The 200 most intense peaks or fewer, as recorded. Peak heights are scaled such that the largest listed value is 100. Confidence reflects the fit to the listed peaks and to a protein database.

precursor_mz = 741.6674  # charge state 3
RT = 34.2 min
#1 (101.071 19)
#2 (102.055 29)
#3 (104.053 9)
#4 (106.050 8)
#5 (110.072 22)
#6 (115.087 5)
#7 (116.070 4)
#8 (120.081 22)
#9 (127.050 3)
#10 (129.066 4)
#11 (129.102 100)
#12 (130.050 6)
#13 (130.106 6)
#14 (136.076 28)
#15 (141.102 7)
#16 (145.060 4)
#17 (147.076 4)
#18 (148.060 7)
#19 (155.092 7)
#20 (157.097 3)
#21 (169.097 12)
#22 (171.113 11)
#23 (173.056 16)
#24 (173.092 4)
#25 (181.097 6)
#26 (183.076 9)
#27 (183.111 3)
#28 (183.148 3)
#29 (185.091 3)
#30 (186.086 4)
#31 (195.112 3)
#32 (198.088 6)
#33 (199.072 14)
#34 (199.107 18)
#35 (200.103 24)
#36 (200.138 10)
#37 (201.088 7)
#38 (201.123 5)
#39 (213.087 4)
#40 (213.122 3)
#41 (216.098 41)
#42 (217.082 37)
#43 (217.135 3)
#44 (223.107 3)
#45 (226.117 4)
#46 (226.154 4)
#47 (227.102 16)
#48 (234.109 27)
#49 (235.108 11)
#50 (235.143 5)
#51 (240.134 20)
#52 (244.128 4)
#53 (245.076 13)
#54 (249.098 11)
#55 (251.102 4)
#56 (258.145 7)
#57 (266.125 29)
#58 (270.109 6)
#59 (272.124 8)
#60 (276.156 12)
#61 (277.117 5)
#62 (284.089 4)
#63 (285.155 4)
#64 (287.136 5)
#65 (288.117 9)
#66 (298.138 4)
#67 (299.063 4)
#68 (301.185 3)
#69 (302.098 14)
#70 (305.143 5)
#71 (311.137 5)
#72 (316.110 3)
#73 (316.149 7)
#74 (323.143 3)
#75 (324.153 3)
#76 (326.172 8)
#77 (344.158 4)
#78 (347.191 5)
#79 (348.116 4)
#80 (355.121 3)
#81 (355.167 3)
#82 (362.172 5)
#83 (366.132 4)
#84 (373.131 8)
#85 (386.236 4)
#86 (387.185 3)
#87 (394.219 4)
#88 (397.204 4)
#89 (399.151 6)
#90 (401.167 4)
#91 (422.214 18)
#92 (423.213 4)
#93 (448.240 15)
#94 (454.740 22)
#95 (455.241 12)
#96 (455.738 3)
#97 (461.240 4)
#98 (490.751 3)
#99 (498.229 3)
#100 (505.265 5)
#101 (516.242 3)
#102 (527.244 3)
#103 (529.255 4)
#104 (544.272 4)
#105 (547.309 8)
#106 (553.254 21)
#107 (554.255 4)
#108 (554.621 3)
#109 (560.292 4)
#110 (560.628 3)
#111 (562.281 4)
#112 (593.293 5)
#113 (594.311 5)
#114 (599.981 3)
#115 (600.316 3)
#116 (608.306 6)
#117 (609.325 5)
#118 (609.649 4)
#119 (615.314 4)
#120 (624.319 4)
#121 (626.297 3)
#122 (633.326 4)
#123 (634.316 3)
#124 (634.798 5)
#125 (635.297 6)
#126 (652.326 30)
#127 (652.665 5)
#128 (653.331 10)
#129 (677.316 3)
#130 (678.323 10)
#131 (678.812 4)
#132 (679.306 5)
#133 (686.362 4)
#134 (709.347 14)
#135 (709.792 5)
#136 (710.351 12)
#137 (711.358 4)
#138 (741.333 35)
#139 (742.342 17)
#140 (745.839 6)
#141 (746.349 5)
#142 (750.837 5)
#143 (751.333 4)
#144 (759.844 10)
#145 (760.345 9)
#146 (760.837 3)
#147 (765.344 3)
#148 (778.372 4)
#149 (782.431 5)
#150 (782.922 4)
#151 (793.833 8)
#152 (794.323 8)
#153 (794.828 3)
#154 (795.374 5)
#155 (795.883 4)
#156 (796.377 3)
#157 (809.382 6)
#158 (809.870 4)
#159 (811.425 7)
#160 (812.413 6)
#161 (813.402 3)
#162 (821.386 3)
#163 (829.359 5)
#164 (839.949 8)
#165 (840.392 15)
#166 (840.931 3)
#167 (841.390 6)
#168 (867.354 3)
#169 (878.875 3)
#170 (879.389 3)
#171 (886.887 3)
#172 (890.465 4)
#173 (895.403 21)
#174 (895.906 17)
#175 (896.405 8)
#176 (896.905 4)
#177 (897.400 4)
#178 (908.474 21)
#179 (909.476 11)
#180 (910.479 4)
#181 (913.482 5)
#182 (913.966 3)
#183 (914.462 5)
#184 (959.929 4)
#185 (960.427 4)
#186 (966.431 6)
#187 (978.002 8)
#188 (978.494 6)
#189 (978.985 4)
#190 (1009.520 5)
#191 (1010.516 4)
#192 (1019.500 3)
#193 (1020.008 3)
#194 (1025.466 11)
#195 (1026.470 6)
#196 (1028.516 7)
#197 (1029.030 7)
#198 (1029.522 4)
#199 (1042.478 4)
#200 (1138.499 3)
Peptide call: HQGVMVGMGQKDSYVGDEAQS
Estimated confidence: near certain
Close rivals: n/a
Elemental formula: C91H143N27O34S2
Cleavages seen: 16 of 20
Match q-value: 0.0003
Order not fixed by the main ion series: H1-Q2, G9-Q10, K11-D12, G16-D17
What each peak is: 101.071 is Q immonium | 102.055 is E immonium | 104.053 is M immonium | 106.050 is y1 | 110.072 is H immonium | 136.076 is Y immonium | 216.098 is y2-H2O | 217.082 is y2-NH3 | 234.109 is y2 | 249.098 is b2-NH3 | 266.125 is b2 | 272.124 is internal-VGD | 284.089 is internal-GDE-H2O | 285.155 is internal-QGV | 287.136 is y3-H2O | 288.117 is y3-NH3 | 302.098 is internal-GDE | 305.143 is y3 | 323.143 is b3 | 366.132 is internal-DSY | 394.219 is a4 | 401.167 is internal-VGDE | 422.214 is b4 | 553.254 is b5 | 554.255 is b5 isotope | 634.316 is b6-H2O | 634.798 is b12^2 | 635.297 is b6-NH3 | 652.326 is b6 | 653.331 is b6 isotope | 678.323 is b13^2 | 709.347 is b7 | 710.351 is b7 isotope | 711.358 is b7 2nd isotope | 750.837 is b14-H2O^2 | 751.333 is b14-H2O^2 isotope | 759.844 is b14^2 | 760.345 is b14^2 isotope | 809.382 is b15^2 | 840.392 is b8 | 841.390 is b8 isotope | 879.389 is b9-H2O | 886.887 is b17-NH3^2 | 895.403 is b17^2 | 895.906 is b17^2 isotope | 896.405 is b17^2 2nd isotope | 896.905 is b17^2 3rd isotope | 959.929 is b18^2 | 960.427 is b18^2 isotope | 1025.466 is b10 | 1026.470 is b10 isotope

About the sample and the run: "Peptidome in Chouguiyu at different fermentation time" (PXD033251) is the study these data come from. Sample species: Siniperca chuatsi. Experimental condition: material: fermented fish (Chouguiyu); treatment: spontaneous fermentation; time: 8 days fermentation; extract: peptide extract (0.01 M HCl, ethanol deproteinised). No protease was used to prepare these peptides. The instrument was Q Exactive HF, and the fragmentation method was HCD.